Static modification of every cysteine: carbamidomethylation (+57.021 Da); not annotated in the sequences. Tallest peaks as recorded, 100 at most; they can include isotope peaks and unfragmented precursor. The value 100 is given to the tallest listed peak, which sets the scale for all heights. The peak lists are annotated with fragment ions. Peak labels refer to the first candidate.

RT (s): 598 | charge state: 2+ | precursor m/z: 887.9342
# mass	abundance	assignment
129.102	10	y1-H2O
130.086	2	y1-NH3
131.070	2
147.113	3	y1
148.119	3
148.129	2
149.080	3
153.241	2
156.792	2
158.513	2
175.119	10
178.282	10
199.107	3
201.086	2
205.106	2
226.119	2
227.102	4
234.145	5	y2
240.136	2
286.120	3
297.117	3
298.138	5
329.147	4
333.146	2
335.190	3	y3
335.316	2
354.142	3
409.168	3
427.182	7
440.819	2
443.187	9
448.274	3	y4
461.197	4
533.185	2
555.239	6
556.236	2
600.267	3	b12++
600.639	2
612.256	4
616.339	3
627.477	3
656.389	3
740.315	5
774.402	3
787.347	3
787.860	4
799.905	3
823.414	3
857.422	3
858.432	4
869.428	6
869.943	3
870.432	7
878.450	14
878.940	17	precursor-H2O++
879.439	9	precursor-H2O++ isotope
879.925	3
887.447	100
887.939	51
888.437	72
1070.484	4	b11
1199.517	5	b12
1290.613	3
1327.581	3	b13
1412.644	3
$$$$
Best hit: DSERPQAASGAEQLTSK [strong]
Mods: none
Error: +2.5 ppm
Matched intensity: 14%
Protein: Centromere-associated protein E (Cenpe, Q6RT24)
Residues whose order the peaks leave open: D1-A11

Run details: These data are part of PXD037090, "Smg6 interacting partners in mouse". The sample material stems from Mus musculus. Conditions of this sample: material: chromatoid body from testis; genotype: Smg6 germ-cell conditional knockout (Ngn3-Cre); extract: DDX4 immunoprecipitation (chromatoid body isolation). Proteolysis was carried out with trypsin. How were the spectra acquired? On LTQ Orbitrap Elite, using HCD.